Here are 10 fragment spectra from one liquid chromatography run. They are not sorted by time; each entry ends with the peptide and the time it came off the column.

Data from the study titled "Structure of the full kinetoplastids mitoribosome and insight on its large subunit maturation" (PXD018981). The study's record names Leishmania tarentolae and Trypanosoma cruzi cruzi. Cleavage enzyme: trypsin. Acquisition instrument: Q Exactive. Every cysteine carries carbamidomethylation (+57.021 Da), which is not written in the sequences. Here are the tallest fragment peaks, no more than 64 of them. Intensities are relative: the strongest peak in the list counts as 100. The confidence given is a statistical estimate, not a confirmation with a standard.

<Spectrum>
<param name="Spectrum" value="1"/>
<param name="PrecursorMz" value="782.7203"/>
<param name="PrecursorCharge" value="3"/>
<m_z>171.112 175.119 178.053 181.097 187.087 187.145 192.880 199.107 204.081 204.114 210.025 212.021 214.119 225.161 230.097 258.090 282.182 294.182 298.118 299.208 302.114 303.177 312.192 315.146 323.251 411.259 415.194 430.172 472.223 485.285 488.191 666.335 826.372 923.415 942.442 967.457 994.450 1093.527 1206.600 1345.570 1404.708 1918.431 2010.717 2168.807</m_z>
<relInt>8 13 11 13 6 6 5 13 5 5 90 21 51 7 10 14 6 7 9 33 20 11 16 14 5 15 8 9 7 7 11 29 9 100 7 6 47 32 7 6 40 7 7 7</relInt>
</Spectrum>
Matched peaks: 175.12 = y1+, 303.18 = y2+, 666.34 = y5+, 826.37 = y6+, 923.42 = y7+, 994.45 = y8+, 1093.53 = y9+, 1206.60 = y10+, 1404.71 = y12+, 214.12 = b3+, 942.44 = b8+, 415.19 = y3-NH3+, 171.11 = int GL, 181.10 = int PT-H2O, 199.11 = int PT, 230.10 = int PC-CO, 258.09 = int PC, 294.18 = int PTI-H2O, 302.11 = int WD, 312.19 = int PTI, 315.15 = int WQ, 411.26 = int PTIV, 430.17 = int DWQ, 472.22 = int GLWD, 488.19 = int WDW
Hits:
- GVGLWDWQPTIVAPCPHEQR (0.99)
RT: 131.7 min

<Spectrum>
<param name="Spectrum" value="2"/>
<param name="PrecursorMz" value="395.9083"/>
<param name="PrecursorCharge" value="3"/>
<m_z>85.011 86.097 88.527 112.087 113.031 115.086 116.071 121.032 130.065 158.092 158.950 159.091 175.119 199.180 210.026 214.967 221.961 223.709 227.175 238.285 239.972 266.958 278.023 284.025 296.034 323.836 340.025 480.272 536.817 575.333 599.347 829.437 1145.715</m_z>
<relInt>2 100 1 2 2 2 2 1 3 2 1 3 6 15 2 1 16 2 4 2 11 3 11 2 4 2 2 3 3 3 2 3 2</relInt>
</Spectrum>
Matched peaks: 175.12 = y1+, 575.33 = y4+, 480.27 = y7++, 536.82 = y8++, 227.18 = b2+, 158.09 = y1-NH3+, 829.44 = y6-NH3+, 199.18 = a2+, 86.10 = imm. L/I, 112.09 = imm. R-NH3, 159.09 = imm. W
Hits:
- ILLDRTLWR (0.98)
RT: 104.5 min

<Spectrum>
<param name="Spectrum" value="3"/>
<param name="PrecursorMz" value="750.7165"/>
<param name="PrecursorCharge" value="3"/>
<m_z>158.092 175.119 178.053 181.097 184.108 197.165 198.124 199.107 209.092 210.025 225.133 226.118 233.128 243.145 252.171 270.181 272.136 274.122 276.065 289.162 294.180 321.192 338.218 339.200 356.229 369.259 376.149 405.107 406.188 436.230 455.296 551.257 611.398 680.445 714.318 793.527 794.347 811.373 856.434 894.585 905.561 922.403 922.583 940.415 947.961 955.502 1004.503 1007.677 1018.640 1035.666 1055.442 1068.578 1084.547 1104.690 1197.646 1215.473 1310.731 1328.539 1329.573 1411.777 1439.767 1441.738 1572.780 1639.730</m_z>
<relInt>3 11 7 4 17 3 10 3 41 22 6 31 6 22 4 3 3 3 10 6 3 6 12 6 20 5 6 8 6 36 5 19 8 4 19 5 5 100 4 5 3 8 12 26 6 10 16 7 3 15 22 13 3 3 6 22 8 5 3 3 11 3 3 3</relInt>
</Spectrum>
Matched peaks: 175.12 = y1+, 289.16 = y2+, 436.23 = y3+, 551.26 = y4+, 714.32 = y5+, 811.37 = y6+, 406.19 = y6++, 940.42 = y7+, 1055.44 = y8+, 1215.47 = y9+, 1639.73 = y13+, 947.96 = y15++, 1004.50 = y16++, 243.15 = b2+, 356.23 = b3+, 455.30 = b4+, 611.40 = b5+, 922.58 = b8+, 1035.67 = b9+, 1310.73 = b11+, 1439.77 = b12+, 158.09 = y1-NH3+, 272.14 = y2-NH3+, 794.35 = y6-NH3+, 922.40 = y7-H2O+, 225.13 = b2-H2O+, 226.12 = b2-NH3+, 338.22 = b3-H2O+, 339.20 = b3-NH3+, 905.56 = b8-NH3+, 1018.64 = b9-NH3+, 894.59 = a8+, 1007.68 = a9+, 1411.78 = a12+, 181.10 = int PT-H2O, 199.11 = int PT, 274.12 = int LC, 276.07 = int CD, 369.26 = int LVR, 376.15 = int PYD, 405.11 = int CDE
Hits:
- NKLVRPTLLCDEPYDFNR (0.99)
RT: 102.9 min

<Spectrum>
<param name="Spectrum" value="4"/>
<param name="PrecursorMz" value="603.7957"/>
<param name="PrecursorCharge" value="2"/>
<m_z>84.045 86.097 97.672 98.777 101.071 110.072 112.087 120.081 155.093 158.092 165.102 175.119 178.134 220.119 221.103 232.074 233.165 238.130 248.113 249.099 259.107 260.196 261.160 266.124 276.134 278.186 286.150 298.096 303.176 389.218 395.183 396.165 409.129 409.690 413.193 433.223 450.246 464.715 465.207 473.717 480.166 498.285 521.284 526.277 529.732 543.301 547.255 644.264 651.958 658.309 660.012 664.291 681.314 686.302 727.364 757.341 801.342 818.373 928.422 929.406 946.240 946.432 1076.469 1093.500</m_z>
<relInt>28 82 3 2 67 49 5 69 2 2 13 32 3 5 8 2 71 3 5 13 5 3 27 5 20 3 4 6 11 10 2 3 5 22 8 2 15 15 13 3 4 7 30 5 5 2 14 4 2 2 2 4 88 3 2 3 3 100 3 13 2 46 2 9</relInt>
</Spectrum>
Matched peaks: 175.12 = y1+, 303.18 = y2+, 450.25 = y3+, 521.28 = y4+, 681.31 = y5+, 818.37 = y6+, 409.69 = y6++, 946.43 = y7+, 473.72 = y7++, 1093.50 = y8+, 547.26 = y8++, 261.16 = b2+, 389.22 = b3+, 526.28 = b4+, 686.30 = b5+, 757.34 = b6+, 158.09 = y1-NH3+, 286.15 = y2-NH3+, 433.22 = y3-NH3+, 664.29 = y5-NH3+, 801.34 = y6-NH3+, 929.41 = y7-NH3+, 465.21 = y7-NH3++, 1076.47 = y8-NH3+, 233.17 = a2+, 498.29 = a4+, 658.31 = a5+, 232.07 = int CA, 238.13 = int QH-CO, 266.12 = int QH, 276.13 = int FQ, 298.10 = int HC, 413.19 = int FQH, 84.05 = imm. Q-NH3, 86.10 = imm. L/I, 101.07 = imm. Q, 110.07 = imm. H, 112.09 = imm. R-NH3, 120.08 = imm. F
Hits:
- IFQHCAFQR (0.99)
RT: 57.2 min

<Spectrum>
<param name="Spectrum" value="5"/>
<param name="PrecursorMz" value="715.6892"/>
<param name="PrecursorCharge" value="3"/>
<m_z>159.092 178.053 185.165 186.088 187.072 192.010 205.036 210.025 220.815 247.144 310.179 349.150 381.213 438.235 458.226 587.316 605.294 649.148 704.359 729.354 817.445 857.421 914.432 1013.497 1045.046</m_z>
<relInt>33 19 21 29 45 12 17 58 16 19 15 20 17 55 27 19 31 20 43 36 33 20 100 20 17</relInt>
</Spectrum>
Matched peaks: 310.18 = y2+, 381.21 = y3+, 438.24 = y4+, 729.35 = y6+, 857.42 = y7+, 914.43 = y8+, 1013.50 = y9+, 458.23 = b4+, 605.29 = b5+, 704.36 = b6+, 817.45 = b7+, 186.09 = int GQ, 187.07 = int GE, 247.14 = int VF, 349.15 = int GQY
Hits:
- DDKVFVIGEEVGQYQGAYK (0.99)
RT: 141.2 min

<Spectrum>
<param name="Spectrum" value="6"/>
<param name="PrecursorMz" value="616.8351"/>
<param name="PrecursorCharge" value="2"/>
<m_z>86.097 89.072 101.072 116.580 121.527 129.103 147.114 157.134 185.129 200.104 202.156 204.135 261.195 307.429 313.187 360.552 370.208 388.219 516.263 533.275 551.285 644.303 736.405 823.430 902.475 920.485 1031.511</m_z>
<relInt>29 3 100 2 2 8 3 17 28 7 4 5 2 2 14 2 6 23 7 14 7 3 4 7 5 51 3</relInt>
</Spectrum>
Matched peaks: 147.11 = y1+, 204.14 = y2+, 388.22 = y4+, 551.29 = y5+, 736.41 = y7+, 823.43 = y8+, 920.49 = y9+, 185.13 = b2+, 313.19 = b3+, 129.10 = y1-H2O+, 370.21 = y4-H2O+, 533.28 = y5-H2O+, 902.48 = y9-H2O+, 1031.51 = y10-NH3+, 516.26 = y10-NH3++, 157.13 = a2+, 200.10 = int AQ, 86.10 = imm. L/I, 101.07 = imm. Q
Hits:
- LAQPSGKYPSGK (0.99)
RT: 34.8 min

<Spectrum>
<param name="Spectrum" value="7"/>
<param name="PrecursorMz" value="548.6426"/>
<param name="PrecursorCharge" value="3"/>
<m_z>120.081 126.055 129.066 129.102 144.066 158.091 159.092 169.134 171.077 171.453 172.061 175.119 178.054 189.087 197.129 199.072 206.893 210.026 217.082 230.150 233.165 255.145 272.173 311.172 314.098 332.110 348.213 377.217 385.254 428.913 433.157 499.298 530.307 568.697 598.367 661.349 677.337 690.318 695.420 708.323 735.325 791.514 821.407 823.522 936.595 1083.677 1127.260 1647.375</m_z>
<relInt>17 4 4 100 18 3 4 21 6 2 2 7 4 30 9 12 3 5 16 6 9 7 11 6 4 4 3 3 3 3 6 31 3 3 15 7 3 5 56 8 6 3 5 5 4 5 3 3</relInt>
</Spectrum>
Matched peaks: 175.12 = y1+, 272.17 = y2+, 385.25 = y3+, 499.30 = y4+, 598.37 = y5+, 695.42 = y6+, 348.21 = y6++, 823.52 = y7+, 936.60 = y8+, 1083.68 = y9+, 217.08 = b2+, 332.11 = b3+, 433.16 = b4+, 708.32 = b6+, 821.41 = b7+, 158.09 = y1-NH3+, 255.15 = y2-NH3+, 199.07 = b2-H2O+, 314.10 = b3-H2O+, 690.32 = b6-H2O+, 189.09 = a2+, 169.13 = int PV-CO, 197.13 = int PV, 230.15 = int TK, 311.17 = int PVN, 377.22 = int TKF, 120.08 = imm. F
Hits:
- DTDTKFLKPVNIPR (0.99)
RT: 83.8 min

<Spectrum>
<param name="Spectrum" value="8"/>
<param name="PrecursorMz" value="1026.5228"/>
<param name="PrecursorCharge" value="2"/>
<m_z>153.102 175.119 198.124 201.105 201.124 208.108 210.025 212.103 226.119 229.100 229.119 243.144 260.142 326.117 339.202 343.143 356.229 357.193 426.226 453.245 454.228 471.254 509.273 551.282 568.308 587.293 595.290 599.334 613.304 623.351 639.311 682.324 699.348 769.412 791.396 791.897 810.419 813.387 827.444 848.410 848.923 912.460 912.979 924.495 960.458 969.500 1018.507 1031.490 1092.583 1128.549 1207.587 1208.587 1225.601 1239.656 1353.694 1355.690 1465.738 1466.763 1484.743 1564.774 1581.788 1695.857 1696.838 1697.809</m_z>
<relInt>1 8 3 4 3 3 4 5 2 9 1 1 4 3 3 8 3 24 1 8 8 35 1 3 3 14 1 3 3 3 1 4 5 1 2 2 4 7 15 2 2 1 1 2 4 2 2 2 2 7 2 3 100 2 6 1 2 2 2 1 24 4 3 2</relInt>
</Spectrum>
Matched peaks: 175.12 = y1+, 587.29 = y4+, 813.39 = y6+, 960.46 = y7+, 1031.49 = y8+, 1128.55 = y9+, 1225.60 = y10+, 613.30 = y10++, 1353.69 = y11+, 1484.74 = y12+, 1581.79 = y13+, 791.40 = y13++, 848.41 = y14++, 912.46 = y15++, 229.12 = b2+, 471.25 = b4+, 568.31 = b5+, 699.35 = b6+, 827.44 = b7+, 924.50 = b8+, 1092.58 = b10+, 1239.66 = b11+, 1465.74 = b13+, 1207.59 = y10-H2O+, 1564.77 = y13-NH3+, 339.20 = b3-H2O+, 453.25 = b4-H2O+, 454.23 = b4-NH3+, 551.28 = b5-NH3+, 682.32 = b6-NH3+, 810.42 = b7-NH3+, 201.12 = a2+, 201.11 = int PM-CO, 212.10 = int NP, 229.10 = int PM, 243.14 = int KN, 260.14 = int MK, 343.14 = int NPM, 356.23 = int LKN, 357.19 = int PMK, 639.31 = int PPAFPE, 791.90 = y13++ M+1
Hits:
- DLKNPMKPPAFPEPWER (0.99)
RT: 114.7 min

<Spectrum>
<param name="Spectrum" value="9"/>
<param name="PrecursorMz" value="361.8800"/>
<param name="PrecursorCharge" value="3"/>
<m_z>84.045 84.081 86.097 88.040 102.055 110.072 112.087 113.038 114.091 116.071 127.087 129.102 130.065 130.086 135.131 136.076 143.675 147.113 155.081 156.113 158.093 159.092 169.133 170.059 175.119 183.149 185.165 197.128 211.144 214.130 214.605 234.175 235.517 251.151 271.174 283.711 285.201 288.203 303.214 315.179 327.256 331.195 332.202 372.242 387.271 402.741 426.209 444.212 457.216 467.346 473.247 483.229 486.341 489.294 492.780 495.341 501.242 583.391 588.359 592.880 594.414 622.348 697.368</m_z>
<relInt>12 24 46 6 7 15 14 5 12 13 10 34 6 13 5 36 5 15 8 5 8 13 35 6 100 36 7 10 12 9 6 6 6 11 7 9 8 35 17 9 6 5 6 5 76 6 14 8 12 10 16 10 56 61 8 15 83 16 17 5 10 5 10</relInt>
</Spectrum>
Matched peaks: 175.12 = y1+, 288.20 = y2+, 387.27 = y3+, 486.34 = y4+, 583.39 = y5+, 214.13 = b2+, 501.24 = b5+, 697.37 = b7+, 158.09 = y1-NH3+, 271.17 = y2-NH3+, 426.21 = b4-H2O+, 483.23 = b5-H2O+, 315.18 = a3+, 473.25 = a5+, 127.09 = int GP-CO, 155.08 = int GP, 169.13 = int PV-CO, 197.13 = int PV, 84.05 = imm. E-H2O, 86.10 = imm. L/I, 102.06 = imm. E, 112.09 = imm. R-NH3
Hits:
- RGETGPVVLR (0.99)
RT: 45.3 min

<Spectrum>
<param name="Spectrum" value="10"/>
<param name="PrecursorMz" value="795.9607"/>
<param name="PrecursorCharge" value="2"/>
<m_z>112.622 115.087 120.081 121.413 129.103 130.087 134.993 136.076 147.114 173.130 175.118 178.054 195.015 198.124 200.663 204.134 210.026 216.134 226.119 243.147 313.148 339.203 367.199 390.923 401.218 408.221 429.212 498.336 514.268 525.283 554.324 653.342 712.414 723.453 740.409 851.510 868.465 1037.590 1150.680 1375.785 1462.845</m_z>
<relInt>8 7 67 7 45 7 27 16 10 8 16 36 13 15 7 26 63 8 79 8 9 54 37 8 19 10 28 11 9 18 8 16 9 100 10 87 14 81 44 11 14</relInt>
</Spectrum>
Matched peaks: 175.12 = y1+, 498.34 = y4+, 723.45 = y7+, 851.51 = y9+, 1037.59 = y10+, 1150.68 = y11+, 1375.79 = y13+, 216.13 = b2+, 554.32 = b5+, 740.41 = b6+, 868.47 = b8+, 198.12 = b2-H2O+, 712.41 = a6+, 226.12 = int GAP, 313.15 = int SPQ, 339.20 = int PQL, 525.28 = int PQLW, 653.34 = int PQLWGA
Hits:
- KSPQLWGAPGAPIIR (0.99)
RT: 100.3 min